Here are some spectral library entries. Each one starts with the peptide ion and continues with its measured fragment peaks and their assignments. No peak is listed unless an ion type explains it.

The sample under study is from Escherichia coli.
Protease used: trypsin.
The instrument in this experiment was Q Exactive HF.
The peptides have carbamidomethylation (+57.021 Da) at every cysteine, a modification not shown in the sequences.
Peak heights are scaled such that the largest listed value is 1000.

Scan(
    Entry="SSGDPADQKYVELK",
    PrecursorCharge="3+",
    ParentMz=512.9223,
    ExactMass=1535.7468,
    masses=[136.0776, 284.1235, 389.2387, 445.2589, 445.7550, 506.9178, 538.2946, 547.3002, 586.8192, 587.3149, 595.8235, 651.3700, 653.3356, 681.8466, 725.3620, 779.4664, 907.5258, 1022.5467, 1093.5858],
    heights=[53, 131, 35, 46, 74, 47, 37, 42, 32, 44, 1000, 70, 67, 304, 144, 37, 36, 82, 36],
    label=["Imm-Y", "internal DPA", "y3", "y7-H2O²⁺", "y7-NH3²⁺", "p-H2O³⁺", "y9-H2O²⁺", "y9²⁺", "y10-H2O²⁺", "y10-NH3²⁺", "y10²⁺", "y5", "y11²⁺", "y12²⁺", "y13²⁺", "y6", "y7", "y8", "y9"]
)
How sure: 99%

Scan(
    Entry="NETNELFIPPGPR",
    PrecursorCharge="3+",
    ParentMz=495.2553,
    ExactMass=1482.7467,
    masses=[120.0818, 157.1086, 175.1203, 213.6300, 244.0970, 345.1408, 426.2425, 523.2958, 588.2249, 636.3845, 684.2815, 701.3093, 783.4475, 831.3503],
    heights=[919, 61, 153, 78, 113, 68, 370, 1000, 128, 78, 52, 84, 86, 68],
    label=["Imm-F", "y1-H2O", "y1", "y4²⁺", "b2", "b3", "y4", "y5", "b5", "y6", "b6-NH3", "b6", "y7", "b7-NH3"]
)
How sure: 99%

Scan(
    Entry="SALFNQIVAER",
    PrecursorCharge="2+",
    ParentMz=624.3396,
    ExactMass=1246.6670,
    masses=[120.0819, 131.0834, 175.1205, 254.1495, 272.1624, 357.1850, 474.2670, 587.3516, 715.4102, 829.4521, 976.5201],
    heights=[1000, 226, 580, 173, 793, 122, 540, 412, 334, 909, 673],
    label=["Imm-F", "a2", "y1", "b3-H2O", "b3", "y3-H2O", "y4", "y5", "y6", "y7", "y8"]
)
How sure: 99%